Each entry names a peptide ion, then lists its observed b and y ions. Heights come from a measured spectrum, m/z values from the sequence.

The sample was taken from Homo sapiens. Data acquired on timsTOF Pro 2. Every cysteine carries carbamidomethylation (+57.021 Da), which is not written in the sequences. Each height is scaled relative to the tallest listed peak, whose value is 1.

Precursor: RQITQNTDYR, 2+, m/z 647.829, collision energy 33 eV
338.182  0.84 = y2
627.357  1.00 = b5
842.448  0.84 = b7
957.475  0.77 = b8
1138.549  0.78 = y9

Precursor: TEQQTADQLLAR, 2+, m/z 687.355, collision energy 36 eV
231.098  0.52 = b2
359.156  0.47 = b3
359.240  0.51 = y3
472.324  0.96 = y4
487.215  0.23 = b4
588.262  0.04 = b5
600.383  0.55 = y5
659.299  0.45 = b6
715.410  0.69 = y6
786.447  0.24 = y7
887.495  0.83 = y8
1015.469  0.38 = b9
1015.553  1.00 = y9
1128.553  0.13 = b10
1143.612  0.44 = y10
1199.590  0.30 = b11
1272.654  0.58 = y11

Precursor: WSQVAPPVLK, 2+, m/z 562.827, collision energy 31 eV
260.197  0.20 = y2
274.119  0.56 = b2
402.177  0.18 = b3
456.318  0.26 = y4
501.246  0.25 = b4
553.371  1.00 = y5
572.283  0.15 = b5
624.408  0.68 = y6
723.476  0.37 = y7
766.388  0.32 = b7
851.535  0.27 = y8
865.457  0.28 = b8
938.567  0.43 = y9
978.541  0.12 = b9

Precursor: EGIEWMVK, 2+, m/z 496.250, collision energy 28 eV
246.181  0.74 = y2
377.222  0.69 = y3
429.198  0.44 = b4
563.301  1.00 = y4
615.277  0.46 = b5
692.344  0.67 = y5
746.318  0.30 = b6
805.428  0.72 = y6
862.449  0.26 = y7

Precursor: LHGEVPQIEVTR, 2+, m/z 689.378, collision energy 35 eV
437.214  0.76 = b4
536.283  0.61 = b5
633.336  1.00 = b6
842.473  0.64 = y7
1070.584  0.75 = y9
1127.605  0.61 = y10

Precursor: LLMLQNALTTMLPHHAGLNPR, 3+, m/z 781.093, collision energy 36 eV
227.175  0.82 = b2
272.172  0.65 = y2
358.216  0.41 = b3
599.359  1.00 = b5
722.878  0.88 = y13++
764.416  0.53 = y7
779.420  0.48 = y14++
784.439  0.47 = b7
814.938  0.67 = y15++
871.960  0.41 = y16++
935.989  0.86 = y17++
998.528  0.40 = y9
1058.051  0.44 = y19++
1343.700  0.23 = y12

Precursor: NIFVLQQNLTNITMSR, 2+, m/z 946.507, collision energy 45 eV
262.151  0.51 = y2
375.203  0.66 = b3
474.271  0.78 = b4
494.239  0.93 = y4
587.355  0.24 = b5
721.366  0.66 = y6
822.414  0.81 = y7
843.472  1.00 = b7
935.498  0.67 = y8
957.515  0.48 = b8
1049.541  0.27 = y9
1177.599  0.41 = y10
1305.658  0.72 = y11
1418.742  0.63 = y12
1517.810  0.42 = y13
1664.879  0.13 = y14

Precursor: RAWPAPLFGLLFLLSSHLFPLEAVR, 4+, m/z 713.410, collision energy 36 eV
498.774  0.65 = b9++
582.315  0.80 = b5
684.404  0.39 = y6
814.962  0.71 = y14++
871.504  1.00 = y15++
996.541  0.86 = b9
1030.091  0.63 = y18++
1109.625  0.57 = b10

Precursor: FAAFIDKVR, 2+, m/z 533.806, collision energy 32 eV
274.187  0.38 = y2
290.150  0.42 = b3
402.282  0.91 = y3
437.218  0.46 = b4
517.309  1.00 = y4
550.302  0.40 = b5
630.393  0.77 = y5
777.462  0.69 = y6
848.499  0.69 = y7
919.536  0.53 = y8

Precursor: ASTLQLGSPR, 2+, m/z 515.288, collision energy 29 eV
272.172  0.56 = y2
359.204  0.54 = y3
373.208  0.56 = b4
416.225  0.63 = y4
529.309  1.00 = y5
614.351  0.46 = b6
657.368  0.88 = y6
770.452  0.44 = y7
871.500  0.35 = y8

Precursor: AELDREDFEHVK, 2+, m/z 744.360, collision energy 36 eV
383.240  0.50 = y3
659.351  0.63 = y5
829.369  1.00 = b7
1105.480  0.57 = b9
1242.539  0.75 = b10